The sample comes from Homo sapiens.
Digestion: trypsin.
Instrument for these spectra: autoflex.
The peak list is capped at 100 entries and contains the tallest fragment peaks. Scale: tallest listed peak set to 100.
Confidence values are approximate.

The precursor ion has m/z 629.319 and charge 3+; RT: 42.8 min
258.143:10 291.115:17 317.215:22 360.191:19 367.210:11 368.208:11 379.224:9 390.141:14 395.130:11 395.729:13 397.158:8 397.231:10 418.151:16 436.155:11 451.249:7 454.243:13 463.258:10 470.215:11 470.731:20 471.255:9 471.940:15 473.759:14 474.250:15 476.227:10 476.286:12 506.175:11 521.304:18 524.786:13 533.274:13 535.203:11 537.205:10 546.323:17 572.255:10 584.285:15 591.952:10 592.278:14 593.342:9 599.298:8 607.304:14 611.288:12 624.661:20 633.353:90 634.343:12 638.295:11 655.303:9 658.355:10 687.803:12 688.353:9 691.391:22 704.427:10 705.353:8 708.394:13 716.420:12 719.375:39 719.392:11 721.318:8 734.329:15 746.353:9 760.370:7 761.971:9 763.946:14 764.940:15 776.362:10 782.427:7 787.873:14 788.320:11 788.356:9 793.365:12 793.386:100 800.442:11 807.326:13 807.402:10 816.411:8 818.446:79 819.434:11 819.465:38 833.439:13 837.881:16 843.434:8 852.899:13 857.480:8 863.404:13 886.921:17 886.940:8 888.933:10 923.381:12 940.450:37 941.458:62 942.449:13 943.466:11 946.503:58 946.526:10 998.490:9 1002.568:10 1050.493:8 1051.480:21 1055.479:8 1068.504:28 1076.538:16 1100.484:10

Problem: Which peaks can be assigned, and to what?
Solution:
258.143  b3
317.215  y3
360.191  b7 2+
390.141  internal C(cam)SAA
470.731  y9 2+
473.759  b9 2+
474.250  b5-H2O
546.323  y6
584.285  y11 2+
633.353  y7
719.375  b7
776.362  y8-NH3
793.386  y8
800.442  b8-H2O
818.446  b8
843.434  y16 2+
886.940  y17 2+
940.450  y9
946.503  b9
1050.493  y10-H2O
1051.480  y10-NH3
1068.504  y10
1076.538  b10-NH3

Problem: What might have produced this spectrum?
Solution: LSGHPNIVQFC(cam)SAASIGK (99%)

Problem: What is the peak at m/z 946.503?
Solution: m/z 946.503 represents b9, namely the first 9 residues (LSGHPNIVQ), charge 1+.

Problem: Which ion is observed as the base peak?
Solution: At m/z 793.386 the ion is y8, which denotes the last 8 residues (CSAASIGK), charge 1+.